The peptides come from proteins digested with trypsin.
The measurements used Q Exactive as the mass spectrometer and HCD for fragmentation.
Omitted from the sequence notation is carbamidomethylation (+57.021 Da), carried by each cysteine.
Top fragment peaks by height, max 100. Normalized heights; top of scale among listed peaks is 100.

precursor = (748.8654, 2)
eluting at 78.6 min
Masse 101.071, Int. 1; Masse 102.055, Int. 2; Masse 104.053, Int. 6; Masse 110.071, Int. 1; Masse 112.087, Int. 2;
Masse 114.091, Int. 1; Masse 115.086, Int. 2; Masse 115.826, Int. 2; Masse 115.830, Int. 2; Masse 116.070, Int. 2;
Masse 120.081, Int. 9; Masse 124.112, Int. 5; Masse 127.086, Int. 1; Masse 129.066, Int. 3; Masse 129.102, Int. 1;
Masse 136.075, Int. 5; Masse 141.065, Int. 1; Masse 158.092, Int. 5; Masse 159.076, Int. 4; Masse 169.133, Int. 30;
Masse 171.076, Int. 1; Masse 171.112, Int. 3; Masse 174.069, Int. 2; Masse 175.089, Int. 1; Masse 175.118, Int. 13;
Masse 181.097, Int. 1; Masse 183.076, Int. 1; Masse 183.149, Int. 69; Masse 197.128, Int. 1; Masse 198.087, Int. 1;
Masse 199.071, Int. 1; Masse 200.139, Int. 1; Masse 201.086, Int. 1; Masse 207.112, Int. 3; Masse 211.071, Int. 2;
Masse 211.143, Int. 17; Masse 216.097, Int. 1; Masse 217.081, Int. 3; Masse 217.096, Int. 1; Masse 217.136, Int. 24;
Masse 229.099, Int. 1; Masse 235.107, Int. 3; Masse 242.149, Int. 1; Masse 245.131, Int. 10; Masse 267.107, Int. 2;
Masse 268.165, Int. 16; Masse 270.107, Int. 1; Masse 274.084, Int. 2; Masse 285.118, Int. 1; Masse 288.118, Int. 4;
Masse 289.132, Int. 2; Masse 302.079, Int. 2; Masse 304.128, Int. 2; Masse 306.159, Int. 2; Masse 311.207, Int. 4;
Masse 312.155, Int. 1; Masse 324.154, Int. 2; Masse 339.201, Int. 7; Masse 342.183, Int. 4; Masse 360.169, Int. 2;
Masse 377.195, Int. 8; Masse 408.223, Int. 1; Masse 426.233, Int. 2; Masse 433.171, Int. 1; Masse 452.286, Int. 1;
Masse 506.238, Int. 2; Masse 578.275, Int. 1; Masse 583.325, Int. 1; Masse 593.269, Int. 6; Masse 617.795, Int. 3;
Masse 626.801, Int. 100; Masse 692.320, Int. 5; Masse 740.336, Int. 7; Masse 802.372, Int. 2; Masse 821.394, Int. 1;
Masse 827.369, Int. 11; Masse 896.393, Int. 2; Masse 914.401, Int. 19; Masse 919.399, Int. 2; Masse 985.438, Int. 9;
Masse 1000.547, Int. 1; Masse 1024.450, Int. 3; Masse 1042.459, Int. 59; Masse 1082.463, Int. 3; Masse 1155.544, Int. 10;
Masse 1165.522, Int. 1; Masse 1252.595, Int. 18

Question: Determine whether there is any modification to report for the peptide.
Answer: No modification to report.

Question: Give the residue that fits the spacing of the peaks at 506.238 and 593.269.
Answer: The difference is 87.031, which corresponds to serine (S), residue mass 87.032.

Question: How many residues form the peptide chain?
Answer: Its length is 14 residues.

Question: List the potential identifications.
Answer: IMPIGASSFSEAMR (prob. 0.99)

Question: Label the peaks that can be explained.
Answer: {"internal GA-CO": 101.071, "E immonium": 102.055, "M immonium": 104.053, "R-NH3 immonium": 112.087, "F immonium": 120.081, "internal GA": 129.066, "internal AS-H2O": 141.065, "y1-NH3": 158.092, "internal AS": 159.076, "internal IG": 171.112, "y1": 175.118, "internal EA-H2O": 183.076, "internal PI-CO": 183.149, "internal GAS-H2O": 198.087, "internal SE-H2O": 199.071, "internal EA": 201.086, "internal SF-CO": 207.112, "internal PI": 211.143, "internal GAS": 216.097, "internal SE": 217.081, "internal SF-H2O": 217.096, "a2": 217.136, "internal MP": 229.099, "internal SF": 235.107, "internal IGA": 242.149, "b2": 245.131, "internal PIG": 268.165, "internal SEA-H2O": 270.107, "internal SEA": 288.118, "y2-NH3": 289.132, "y2": 306.159, "internal PIGA": 339.201, "b3": 342.183, "y3-NH3": 360.169, "y3": 377.195, "internal PIGAS": 426.233, "y4": 506.238, "y11++": 578.275, "b6": 583.325, "y5": 593.269, "y12-H2O++": 617.795, "y12++": 626.801, "y13++": 692.320, "y6": 740.336, "y7": 827.369, "y8-H2O": 896.393, "y8": 914.401, "y9": 985.438, "y10-H2O": 1024.450, "y10": 1042.459, "y11": 1155.544, "y12": 1252.595}

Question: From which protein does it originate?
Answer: Enolase (W5XWA0), residues 170 to 183 (not unique: other genes encoding it, 3).

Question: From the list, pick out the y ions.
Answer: y1, y2, y3, y4, y5, y6, y7, y8, y9, y10, y11, y12 and y13.

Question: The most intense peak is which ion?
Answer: Ion: y12++. m/z: 626.801. Corresponds to the last 12 residues (PIGASSFSEAMR), charge 2+.

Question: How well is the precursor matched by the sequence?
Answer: By calculation the m/z is 748.8654, which means an error of 0.0 ppm.